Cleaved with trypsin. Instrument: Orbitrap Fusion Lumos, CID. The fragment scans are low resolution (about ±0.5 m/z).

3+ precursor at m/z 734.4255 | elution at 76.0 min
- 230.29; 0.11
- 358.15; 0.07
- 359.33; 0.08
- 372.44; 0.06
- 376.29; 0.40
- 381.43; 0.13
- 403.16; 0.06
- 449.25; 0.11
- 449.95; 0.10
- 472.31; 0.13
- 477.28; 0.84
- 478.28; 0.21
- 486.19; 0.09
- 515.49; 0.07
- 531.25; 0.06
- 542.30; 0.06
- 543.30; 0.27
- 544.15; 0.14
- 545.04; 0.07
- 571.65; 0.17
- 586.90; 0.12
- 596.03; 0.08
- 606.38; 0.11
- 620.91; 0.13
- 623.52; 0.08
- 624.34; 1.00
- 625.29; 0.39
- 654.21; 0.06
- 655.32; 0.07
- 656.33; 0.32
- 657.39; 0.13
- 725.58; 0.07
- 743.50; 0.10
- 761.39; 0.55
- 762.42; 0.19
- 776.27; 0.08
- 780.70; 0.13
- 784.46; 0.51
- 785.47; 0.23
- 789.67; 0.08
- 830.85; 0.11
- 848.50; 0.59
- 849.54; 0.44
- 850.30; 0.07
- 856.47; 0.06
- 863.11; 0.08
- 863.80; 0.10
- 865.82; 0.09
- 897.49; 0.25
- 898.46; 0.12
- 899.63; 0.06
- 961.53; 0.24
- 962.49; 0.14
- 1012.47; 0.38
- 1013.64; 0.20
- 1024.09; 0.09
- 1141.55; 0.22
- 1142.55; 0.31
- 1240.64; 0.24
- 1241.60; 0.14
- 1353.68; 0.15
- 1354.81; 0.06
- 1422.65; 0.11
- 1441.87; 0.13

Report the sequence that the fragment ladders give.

Precursor at m/z 734.4255 and 3+, hence neutral mass 2200.255 Da.

y series, C-terminal residue first, counted from water plus a proton (19.018):
y1 376.29: +357.27 = K(+229.16)
y2 477.28: +100.99 = T
y3 624.34: +147.06 = F
y4 761.39: +137.05 = H
y5 848.50: +87.11 = S
y6 961.53: +113.03 = L/I
Mass difference, last y ion to MH+: 1239.73 = an open gap

b ions, from the N-terminus, starting at a proton (1.007):
b2 472.31: +471.30 = a gap that fits E + L/I, or N + Q, after taking off the terminal +229.16 (order open)
b3 543.30: +70.99 = A
b4 656.33: +113.03 = L/I
b5 784.46: +128.13 = Q
b6 897.49: +113.03 = L/I
b7 1012.47: +114.98 = D
b8 1141.55: +129.08 = E
b9 1240.64: +99.09 = V
b10 1353.68: +113.04 = L/I

These singly charged ions give only part of the sequence: <gap 471.30>ALQLDEVLSHFTK(tmt). Each L may be isoleucine.

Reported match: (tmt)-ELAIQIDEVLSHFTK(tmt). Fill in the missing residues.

The gap of 471.30 is (tmt)-EL, calculated 471.290.
Calculated mass 2200.251 Da; observed 2200.255 Da.

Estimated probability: 99%
Interpreted peaks: 376.29 = y(1) | 477.28 = y(2) | 624.34 = y(3) | 761.39 = y(4) | 381.43 = y(4)++ | 848.50 = y(5) | 961.53 = y(6) | 531.25 = y(7)++ | 865.82 = y(13)++ | 472.31 = b(2) | 543.30 = b(3) | 656.33 = b(4) | 784.46 = b(5) | 897.49 = b(6) | 449.25 = b(6)++ | 1012.47 = b(7) | 1141.55 = b(8) | 1240.64 = b(9) | 620.91 = b(9)++ | 1353.68 = b(10) | 789.67 = b(12)++ | 863.11 = b(13)++ | 358.15 = y(1)-H2O | 606.38 = y(3)-H2O | 856.47 = y(13)-H2O++ | 478.28 = y(2) isotope | 625.29 = y(3) isotope | 657.39 = b(4) isotope | 762.42 = y(4) isotope | 785.47 = b(5) isotope | 898.46 = b(6) isotope | 962.49 = y(6) isotope | 1013.64 = b(7) isotope | 1241.60 = b(9) isotope | 1354.81 = b(10) isotope